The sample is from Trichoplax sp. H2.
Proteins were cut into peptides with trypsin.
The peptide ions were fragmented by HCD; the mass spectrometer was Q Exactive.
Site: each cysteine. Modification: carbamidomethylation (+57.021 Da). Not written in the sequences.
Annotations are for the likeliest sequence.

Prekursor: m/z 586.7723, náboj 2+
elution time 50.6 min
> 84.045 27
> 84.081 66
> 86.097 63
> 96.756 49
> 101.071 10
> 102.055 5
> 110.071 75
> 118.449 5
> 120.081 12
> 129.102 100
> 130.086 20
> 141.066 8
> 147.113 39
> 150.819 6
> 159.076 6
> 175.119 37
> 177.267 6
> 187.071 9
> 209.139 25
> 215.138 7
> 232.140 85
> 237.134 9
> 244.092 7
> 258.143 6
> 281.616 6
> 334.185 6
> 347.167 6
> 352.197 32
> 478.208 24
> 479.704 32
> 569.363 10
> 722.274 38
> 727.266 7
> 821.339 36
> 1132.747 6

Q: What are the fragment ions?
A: 232.140 = y(2), 110.071 = H immonium, 86.097 = L/I immonium, 722.274 = y(6), 175.119 = y(1), 821.339 = y(7), 479.704 = y(8)(2+), 352.197 = b(3), 84.045 = E-18 immonium, 209.139 = internal HV-28, 478.208 = y(4), 237.134 = internal HV, 215.138 = b(2), 334.185 = b(3)-18, 347.167 = y(3), 102.055 = E immonium

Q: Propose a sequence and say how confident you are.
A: LTHVEDMN[+0.9840]GR (very strong, 99%)